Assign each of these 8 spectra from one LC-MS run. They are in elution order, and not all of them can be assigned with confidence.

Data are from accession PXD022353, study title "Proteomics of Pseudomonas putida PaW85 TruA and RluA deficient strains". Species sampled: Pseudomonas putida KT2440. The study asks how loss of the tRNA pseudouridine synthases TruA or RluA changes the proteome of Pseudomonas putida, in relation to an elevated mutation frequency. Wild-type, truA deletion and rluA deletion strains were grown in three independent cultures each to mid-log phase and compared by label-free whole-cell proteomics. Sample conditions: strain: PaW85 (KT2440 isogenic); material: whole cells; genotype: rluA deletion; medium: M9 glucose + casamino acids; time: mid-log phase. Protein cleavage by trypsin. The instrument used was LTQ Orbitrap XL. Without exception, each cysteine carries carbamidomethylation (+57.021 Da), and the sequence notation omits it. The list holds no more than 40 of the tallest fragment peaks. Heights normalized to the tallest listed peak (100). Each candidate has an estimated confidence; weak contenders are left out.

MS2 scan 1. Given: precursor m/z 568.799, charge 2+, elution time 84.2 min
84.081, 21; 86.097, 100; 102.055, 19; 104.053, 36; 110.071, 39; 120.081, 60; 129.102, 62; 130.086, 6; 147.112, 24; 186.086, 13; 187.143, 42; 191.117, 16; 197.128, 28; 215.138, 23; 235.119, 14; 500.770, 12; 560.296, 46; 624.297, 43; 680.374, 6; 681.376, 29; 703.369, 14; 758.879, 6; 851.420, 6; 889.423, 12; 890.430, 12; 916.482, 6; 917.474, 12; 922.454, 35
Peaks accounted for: y1 +K 147.112 | y5 624.297 | y7 +NI 851.420 | y8 +A 922.454 | b2 +LT 215.138 | y1-H2O 129.102 | y1-NH3 130.086 | b2-H2O 197.128 | a2 187.143 | int. AN 186.086 | imm K-NH3 84.081 | imm L/I 86.097 | imm E 102.055
Interpretation: LTANIAEYNK (90%)
PTMs: none | Intensity explained: 57% | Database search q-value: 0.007 | Observed mass: 1135.583 Da

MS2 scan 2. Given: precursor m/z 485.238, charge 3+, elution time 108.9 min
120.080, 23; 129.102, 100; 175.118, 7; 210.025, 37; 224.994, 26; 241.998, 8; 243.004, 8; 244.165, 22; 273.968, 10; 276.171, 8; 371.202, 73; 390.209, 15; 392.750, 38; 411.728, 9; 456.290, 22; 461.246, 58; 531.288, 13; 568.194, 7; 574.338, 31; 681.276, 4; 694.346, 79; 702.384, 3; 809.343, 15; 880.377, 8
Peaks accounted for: y1 +R 175.118 | y3 +QS 390.209 | y4 +A 461.246 | y5 +L 574.338 | y7 +GA 702.384 | b5 568.194 | b6 +L 681.276 | b8 +AG 809.343 | b9 +A 880.377
Interpretation: DAHDELAGALAQSR (99%)
PTMs: none | Intensity explained: 24% | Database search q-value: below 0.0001 | Observed mass: 1452.692 Da

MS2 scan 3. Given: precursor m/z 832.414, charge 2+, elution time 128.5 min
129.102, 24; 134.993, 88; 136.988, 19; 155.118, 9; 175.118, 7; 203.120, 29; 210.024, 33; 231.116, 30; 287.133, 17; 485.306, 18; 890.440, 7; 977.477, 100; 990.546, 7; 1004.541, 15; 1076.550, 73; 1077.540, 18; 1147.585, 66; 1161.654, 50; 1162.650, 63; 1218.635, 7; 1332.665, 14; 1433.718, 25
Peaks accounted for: y8 890.440 | y9 +S 977.477 | y10 +V 1076.550 | y11 +A 1147.585 | y12 +A 1218.635 | y13 +N 1332.665 | y14 +T 1433.718 | b2 +VM 231.116 | y1-H2O 129.102 | a2 203.120 | int. TNA 287.133
Interpretation: VMTNAAVSEVTEDGLK (90%)
PTMs: none | Intensity explained: 55% | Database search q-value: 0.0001 | Observed mass: 1662.813 Da

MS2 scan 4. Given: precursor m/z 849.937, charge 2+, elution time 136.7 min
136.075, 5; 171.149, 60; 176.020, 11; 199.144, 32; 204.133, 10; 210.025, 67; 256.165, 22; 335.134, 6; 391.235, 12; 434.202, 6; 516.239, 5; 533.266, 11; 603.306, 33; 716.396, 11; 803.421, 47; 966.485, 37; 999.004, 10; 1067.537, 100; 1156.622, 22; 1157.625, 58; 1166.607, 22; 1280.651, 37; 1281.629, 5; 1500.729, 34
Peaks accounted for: y2 +GK 204.133 | y6 603.306 | y7 +I 716.396 | y8 +S 803.421 | y9 +Y 966.485 | y10 +T 1067.537 | y11 +V 1166.607 | y12 +N 1280.651 | y14 +GY 1500.729 | b2 +VV 199.144 | b3 +G 256.165 | b5 +YN 533.266 | b5-NH3 516.239 | a2 171.149 | int. GYN 335.134 | int. VGYN 434.202 | imm Y 136.075
Interpretation: VVGYNVTYSIGDQVGK (99%)
PTMs: none | Intensity explained: 72% | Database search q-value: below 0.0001 | Observed mass: 1697.859 Da

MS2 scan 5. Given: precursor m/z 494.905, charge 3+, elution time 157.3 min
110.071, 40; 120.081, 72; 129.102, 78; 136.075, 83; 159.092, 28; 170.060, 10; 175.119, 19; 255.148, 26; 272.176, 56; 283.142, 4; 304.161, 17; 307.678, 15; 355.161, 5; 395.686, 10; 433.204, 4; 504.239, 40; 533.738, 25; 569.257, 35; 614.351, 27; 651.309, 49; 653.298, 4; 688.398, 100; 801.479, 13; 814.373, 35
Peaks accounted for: y1 +R 175.119 | y2 +E 304.161 | y3 +E 433.204 | y4 +A 504.239 | y5 +F 651.309 | y6 +Y 814.373 | imm F 120.081 | imm Y 136.075
Interpretation: AGGLAAPMYFAEER (90%)
PTMs: none | Intensity explained: 40% | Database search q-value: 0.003 | Observed mass: 1481.693 Da

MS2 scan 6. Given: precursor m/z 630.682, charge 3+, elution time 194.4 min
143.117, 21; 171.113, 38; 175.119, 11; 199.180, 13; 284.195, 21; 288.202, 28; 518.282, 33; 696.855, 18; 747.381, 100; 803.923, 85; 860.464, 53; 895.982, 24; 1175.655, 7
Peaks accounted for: y1 +R 175.119 | y2 +L 288.202 | y8²⁺ 518.282 | y11²⁺ +LED 696.855 | y12²⁺ +T 747.381 | y13²⁺ +I 803.923 | y14²⁺ +I 860.464 | y15²⁺ +A 895.982 | b2 +VA 171.113 | b3 +I 284.195 | a2 143.117
Interpretation: VAIITLEDARDIYELR (99%)
PTMs: none | Intensity explained: 96% | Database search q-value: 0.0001 | Observed mass: 1889.024 Da

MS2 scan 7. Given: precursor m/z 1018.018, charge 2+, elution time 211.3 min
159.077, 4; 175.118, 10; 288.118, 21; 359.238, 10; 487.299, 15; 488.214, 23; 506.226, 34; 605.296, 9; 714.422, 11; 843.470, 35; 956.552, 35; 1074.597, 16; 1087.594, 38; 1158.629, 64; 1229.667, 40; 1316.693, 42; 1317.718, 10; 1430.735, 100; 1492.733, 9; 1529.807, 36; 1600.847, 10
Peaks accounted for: y1 +R 175.118 | y3 +AL 359.238 | y4 +Q 487.299 | y6 +QV 714.422 | y7 +E 843.470 | y8 +L 956.552 | y9 +M 1087.594 | y10 +A 1158.629 | y11 +A 1229.667 | y12 +S 1316.693 | y13 +N 1430.735 | y14 +V 1529.807 | y15 +A 1600.847 | b2 +SA 159.077 | b3 +E 288.118 | b5 +FA 506.226 | b6 +V 605.296 | b5-H2O 488.214
Interpretation: SAEFAVNSAAMLEQVQALR (99%)
PTMs: none | Intensity explained: 94% | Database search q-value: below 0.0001 | Observed mass: 2034.021 Da

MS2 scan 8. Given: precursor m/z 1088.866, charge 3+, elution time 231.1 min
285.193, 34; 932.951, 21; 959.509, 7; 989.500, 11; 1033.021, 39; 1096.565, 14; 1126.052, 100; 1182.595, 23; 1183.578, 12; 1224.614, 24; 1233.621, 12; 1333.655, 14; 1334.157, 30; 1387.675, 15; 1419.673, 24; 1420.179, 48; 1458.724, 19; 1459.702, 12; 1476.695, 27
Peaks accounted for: y8 959.509 | y9 +H 1096.565 | y11 +GA 1224.614 | y12 +Y 1387.675 | y13 +A 1458.724 | y17²⁺ 932.951 | y18²⁺ +L 989.500 | y19²⁺ +S 1033.021 | y20²⁺ +W 1126.052 | y21²⁺ +I 1182.595 | y24²⁺ +SNT 1333.655 | y26²⁺ +GD 1419.673 | y27²⁺ +N 1476.695 | y24²⁺ iso1 1334.157 | y26²⁺ iso1 1420.179
Interpretation: AAGLNGDSNTIWSLAATYAYGAHSFTLAHQR (45%); else AAGLNGDSNTIWSLAATYAYGAHSFTIAHQR (45%)
Observed mass: 3263.576 Da